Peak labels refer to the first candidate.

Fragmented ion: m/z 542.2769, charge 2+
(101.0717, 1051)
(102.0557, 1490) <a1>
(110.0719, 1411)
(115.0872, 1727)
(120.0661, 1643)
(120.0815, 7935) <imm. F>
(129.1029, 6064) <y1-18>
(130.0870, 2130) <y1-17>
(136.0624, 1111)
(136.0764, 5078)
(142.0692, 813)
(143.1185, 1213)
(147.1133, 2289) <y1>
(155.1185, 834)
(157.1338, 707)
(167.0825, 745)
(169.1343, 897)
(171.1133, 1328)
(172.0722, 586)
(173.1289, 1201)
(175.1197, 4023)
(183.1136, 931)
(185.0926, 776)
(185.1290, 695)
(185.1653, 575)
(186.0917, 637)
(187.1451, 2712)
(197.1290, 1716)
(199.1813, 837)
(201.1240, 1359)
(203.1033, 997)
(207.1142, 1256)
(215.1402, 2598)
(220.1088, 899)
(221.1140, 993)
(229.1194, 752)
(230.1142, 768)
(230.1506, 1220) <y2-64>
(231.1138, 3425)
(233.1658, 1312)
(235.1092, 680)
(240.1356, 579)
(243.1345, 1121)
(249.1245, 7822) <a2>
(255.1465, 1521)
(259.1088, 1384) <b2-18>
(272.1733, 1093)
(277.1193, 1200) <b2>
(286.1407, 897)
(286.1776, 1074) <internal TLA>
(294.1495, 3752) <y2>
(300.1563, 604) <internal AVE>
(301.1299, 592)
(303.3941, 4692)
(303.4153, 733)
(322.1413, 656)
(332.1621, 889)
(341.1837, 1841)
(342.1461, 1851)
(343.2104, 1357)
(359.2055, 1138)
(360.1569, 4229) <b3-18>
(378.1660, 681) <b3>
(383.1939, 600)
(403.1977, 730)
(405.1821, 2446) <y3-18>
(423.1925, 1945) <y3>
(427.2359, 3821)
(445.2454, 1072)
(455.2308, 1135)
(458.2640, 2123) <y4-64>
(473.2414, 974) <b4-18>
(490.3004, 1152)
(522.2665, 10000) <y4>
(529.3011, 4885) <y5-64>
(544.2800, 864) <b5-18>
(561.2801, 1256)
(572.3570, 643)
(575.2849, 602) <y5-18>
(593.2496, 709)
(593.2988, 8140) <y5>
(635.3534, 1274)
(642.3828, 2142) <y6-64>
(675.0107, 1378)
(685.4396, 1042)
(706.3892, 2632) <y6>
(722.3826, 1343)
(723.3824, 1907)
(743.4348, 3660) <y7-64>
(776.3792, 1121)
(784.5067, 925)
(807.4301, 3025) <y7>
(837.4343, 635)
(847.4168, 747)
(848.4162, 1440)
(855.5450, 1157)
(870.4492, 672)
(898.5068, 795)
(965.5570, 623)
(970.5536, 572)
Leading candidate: EFTLAVEM[Oxidation]K - secure
Modifications: oxidation on M8
Molecular formula: C48H78N10O16S
Mass error: +6.9 ppm
Explained intensity: 48%
Bonds covered: 7 of 8
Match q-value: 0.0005
From protein: Prohibitin 1 (Phb1, P24156)
Organism: Drosophila melanogaster
Residues the ladder does not order: E1-F2

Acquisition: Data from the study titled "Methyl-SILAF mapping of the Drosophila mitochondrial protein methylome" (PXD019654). Species: Drosophila melanogaster. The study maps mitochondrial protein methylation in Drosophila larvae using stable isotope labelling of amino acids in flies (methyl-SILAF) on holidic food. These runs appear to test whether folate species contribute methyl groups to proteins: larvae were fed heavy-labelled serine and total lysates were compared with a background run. Cleavage enzyme: trypsin. For these spectra the fragmentation method was HCD.